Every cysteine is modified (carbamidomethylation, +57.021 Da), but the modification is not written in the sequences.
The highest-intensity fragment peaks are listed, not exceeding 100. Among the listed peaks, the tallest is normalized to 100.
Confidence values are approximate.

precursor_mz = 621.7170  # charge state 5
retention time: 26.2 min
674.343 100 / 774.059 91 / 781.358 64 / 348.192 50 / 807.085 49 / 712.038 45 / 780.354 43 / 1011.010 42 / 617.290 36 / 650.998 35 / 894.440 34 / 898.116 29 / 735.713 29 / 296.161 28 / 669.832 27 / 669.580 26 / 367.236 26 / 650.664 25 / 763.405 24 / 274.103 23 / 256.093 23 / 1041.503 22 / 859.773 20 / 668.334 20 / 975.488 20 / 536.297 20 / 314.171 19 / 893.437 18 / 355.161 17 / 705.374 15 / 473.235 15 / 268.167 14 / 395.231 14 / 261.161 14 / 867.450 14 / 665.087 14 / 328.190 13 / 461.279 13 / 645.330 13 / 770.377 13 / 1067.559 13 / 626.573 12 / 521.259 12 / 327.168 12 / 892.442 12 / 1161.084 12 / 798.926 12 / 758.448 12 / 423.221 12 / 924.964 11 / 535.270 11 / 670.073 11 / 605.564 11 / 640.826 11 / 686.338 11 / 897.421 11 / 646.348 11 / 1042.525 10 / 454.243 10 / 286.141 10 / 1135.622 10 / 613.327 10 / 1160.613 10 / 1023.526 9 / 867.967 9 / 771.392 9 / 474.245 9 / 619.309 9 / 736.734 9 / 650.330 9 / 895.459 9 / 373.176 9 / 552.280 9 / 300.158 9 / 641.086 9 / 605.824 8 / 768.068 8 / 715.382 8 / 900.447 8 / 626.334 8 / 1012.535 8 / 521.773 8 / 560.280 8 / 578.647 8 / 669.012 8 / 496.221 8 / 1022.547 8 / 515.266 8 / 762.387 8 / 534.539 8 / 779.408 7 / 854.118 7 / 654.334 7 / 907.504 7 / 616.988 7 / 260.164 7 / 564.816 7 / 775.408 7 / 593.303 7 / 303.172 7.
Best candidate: EALVDGTVDAIATDHAPHGVLDKQVEFEK
Reliability: firm, 99%
Mods: none; Calculated mass: 3103.5462 Da; Explained intensity: 48%; Backbone bonds with an ion: 17 of 28; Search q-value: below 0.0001; Taxon: Myxococcus xanthus; Observed mass: 3103.549 Da
Marked peaks:
674.343 → y18³⁺
774.059 → y21³⁺
807.085 → y22³⁺
712.038 → y19³⁺
1011.010 → y18²⁺
650.998 → y17³⁺ isotope
898.116 → y25³⁺
735.713 → y20³⁺
296.161 → b3-H2O
650.664 → y17³⁺
763.405 → y13²⁺
274.103 → internal-DGT
256.093 → internal-DGT-H2O
859.773 → y24³⁺
668.334 → b7-H2O
975.488 → y17²⁺
314.171 → b3
395.231 → b4-H2O
867.450 → y15²⁺
328.190 → internal-LVD
1067.559 → y19²⁺
798.926 → y14²⁺
423.221 → y3
924.964 → y16²⁺
686.338 → b7
646.348 → y11²⁺
454.243 → y7²⁺
286.141 → internal-VDA
373.176 → internal-VDGT
300.158 → internal-DAI
900.447 → b9
578.647 → y15³⁺
779.408 → y6
907.504 → y7
616.988 → y16³⁺
303.172 → y7³⁺

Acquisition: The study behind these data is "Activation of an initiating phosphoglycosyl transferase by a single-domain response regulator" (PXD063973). Sample: Myxococcus xanthus DK 1622. Conditions of this sample: strain: DK1622 background; material: cells. Cleaved with trypsin. Mass spectrometer Orbitrap Exploris 480, fragmentation HCD.